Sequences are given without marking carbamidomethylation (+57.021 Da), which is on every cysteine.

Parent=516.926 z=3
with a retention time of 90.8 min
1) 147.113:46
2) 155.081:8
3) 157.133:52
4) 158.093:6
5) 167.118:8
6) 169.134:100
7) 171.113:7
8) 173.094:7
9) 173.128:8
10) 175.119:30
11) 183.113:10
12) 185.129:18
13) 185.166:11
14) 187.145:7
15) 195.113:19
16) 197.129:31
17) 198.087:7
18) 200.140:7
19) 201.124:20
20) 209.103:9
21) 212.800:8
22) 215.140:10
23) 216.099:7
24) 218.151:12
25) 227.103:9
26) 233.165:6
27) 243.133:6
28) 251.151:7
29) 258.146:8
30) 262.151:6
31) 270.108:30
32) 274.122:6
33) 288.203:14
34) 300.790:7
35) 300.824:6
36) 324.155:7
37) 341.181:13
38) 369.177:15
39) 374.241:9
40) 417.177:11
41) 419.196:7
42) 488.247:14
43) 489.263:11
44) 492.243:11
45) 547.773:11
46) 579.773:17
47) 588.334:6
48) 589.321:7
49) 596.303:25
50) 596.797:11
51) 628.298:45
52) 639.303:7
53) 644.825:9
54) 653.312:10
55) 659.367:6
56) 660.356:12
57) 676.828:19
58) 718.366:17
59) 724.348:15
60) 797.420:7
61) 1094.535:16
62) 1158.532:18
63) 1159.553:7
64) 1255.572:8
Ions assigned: a2 (169.134) | y11++ (628.298) | b2 (197.129) | y1 (175.119) | y11-CH4SO++ (596.303) | y12++ (676.828) | y10 (1158.532) | y10++ (579.773) | y10-CH4SO (1094.535) | y6 (724.348) | y2 (288.203) | int PPPEA (492.243) | y10-CH4SO++ (547.773) | y5 (653.312) | y12-CH4SO++ (644.825) | int PPE (324.155) | y1-NH3 (158.093)
Possible peptides:
- PVPPPEAHASM[+15.9949]MLR (65%)
- PVPPPEAHASMM[+15.9949]LR (35%)
Source protein: Glutathione S-transferase theta-2 (Gstt2, P30713) | Protein's organism: Rattus norvegicus

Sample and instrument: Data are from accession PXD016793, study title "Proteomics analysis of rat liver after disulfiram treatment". Sample organism: Rattus norvegicus. Experimental condition: strain: Sprague-Dawley; material: liver; treatment: none (standard diet alone); dose: 0 mg/kg body weight; medium: standard diet; time: 12 weeks. Digestion: trypsin. Fragment spectra were generated by HCD and measured on Q Exactive.